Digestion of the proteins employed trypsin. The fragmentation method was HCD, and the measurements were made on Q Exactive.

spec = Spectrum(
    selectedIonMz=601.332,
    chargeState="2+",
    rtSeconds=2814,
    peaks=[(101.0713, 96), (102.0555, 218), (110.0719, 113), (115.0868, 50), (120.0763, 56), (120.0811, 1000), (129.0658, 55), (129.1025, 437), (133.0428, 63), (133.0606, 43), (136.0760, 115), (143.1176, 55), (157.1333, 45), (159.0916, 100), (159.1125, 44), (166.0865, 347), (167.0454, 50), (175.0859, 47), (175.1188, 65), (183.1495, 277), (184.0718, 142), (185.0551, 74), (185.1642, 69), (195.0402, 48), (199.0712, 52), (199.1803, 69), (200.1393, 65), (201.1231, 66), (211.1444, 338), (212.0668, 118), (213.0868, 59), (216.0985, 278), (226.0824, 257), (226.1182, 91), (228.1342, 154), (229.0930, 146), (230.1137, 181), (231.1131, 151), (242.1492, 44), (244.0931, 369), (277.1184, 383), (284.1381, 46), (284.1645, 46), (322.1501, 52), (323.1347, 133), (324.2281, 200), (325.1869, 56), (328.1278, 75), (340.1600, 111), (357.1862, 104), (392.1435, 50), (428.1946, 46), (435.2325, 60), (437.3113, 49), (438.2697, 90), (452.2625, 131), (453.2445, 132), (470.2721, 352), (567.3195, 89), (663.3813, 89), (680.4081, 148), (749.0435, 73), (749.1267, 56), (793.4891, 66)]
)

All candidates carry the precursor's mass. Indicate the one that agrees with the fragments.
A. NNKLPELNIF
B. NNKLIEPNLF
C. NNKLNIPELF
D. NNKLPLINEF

Best fit: D

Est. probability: 0.99
Matched peaks:
166.0865 y1
229.0930 b2
357.1862 b3
470.2721 b4
567.3195 b5
284.1645 b5++
680.4081 b6
793.4891 b7
277.1184 y2-H2O
392.1435 y3-NH3
212.0668 b2-NH3
340.1600 b3-NH3
452.2625 b4-H2O
453.2445 b4-NH3
663.3813 b6-NH3
324.2281 internal LPL
437.3113 internal LPLI
438.2697 internal PLIN
102.0555 imm. E
120.0811 imm. F